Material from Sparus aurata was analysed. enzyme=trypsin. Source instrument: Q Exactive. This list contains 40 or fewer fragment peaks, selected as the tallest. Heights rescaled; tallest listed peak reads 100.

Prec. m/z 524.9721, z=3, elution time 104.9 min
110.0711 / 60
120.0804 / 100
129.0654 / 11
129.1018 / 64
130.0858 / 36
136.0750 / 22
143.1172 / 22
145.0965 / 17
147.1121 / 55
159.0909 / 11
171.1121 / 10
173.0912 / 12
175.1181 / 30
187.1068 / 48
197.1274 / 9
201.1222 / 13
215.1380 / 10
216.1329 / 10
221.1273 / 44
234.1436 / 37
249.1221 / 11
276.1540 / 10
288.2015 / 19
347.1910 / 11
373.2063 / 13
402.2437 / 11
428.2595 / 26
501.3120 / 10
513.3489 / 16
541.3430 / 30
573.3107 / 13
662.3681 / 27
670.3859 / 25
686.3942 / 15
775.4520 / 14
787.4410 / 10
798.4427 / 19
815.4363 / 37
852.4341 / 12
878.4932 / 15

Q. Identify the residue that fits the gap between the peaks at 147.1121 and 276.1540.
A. Observed 129.0419, residue mass 129.0426, matched to glutamate (E).

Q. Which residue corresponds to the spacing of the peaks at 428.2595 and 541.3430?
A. The observed gap, 113.0835, agrees with the residue mass of leucine or isoleucine (L/I), 113.0841.

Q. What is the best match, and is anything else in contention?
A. RGLTIEQLTTLAEK
Assignment confidence: 99%
Other candidates: nothing close

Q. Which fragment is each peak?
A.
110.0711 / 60 [unassigned]
120.0804 / 100 [unassigned]
129.0654 / 11 [unassigned]
129.1018 / 64 [y1-H2O]
130.0858 / 36 [y1-NH3]
136.0750 / 22 [unassigned]
143.1172 / 22 [unassigned]
145.0965 / 17 [unassigned]
147.1121 / 55 [y1]
159.0909 / 11 [unassigned]
171.1121 / 10 [unassigned]
173.0912 / 12 [unassigned]
175.1181 / 30 [unassigned]
187.1068 / 48 [unassigned]
197.1274 / 9 [unassigned]
201.1222 / 13 [unassigned]
215.1380 / 10 [unassigned]
216.1329 / 10 [unassigned]
221.1273 / 44 [unassigned]
234.1436 / 37 [unassigned]
249.1221 / 11 [unassigned]
276.1540 / 10 [y2]
288.2015 / 19 [unassigned]
347.1910 / 11 [y3]
373.2063 / 13 [unassigned]
402.2437 / 11 [unassigned]
428.2595 / 26 [b4]
501.3120 / 10 [unassigned]
513.3489 / 16 [a5]
541.3430 / 30 [b5]
573.3107 / 13 [unassigned]
662.3681 / 27 [y6]
670.3859 / 25 [b6]
686.3942 / 15 [unassigned]
775.4520 / 14 [y7]
787.4410 / 10 [unassigned]
798.4427 / 19 [b7]
815.4363 / 37 [unassigned]
852.4341 / 12 [unassigned]
878.4932 / 15 [unassigned]

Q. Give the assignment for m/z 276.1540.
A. The m/z 276.1540 peak is y2, meaning the last 2 residues (EK), charge 1+.

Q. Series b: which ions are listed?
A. b4, b5, b6 and b7.

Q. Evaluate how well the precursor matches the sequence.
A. The mass error is +3.9 ppm, as the calculated m/z is 524.9700.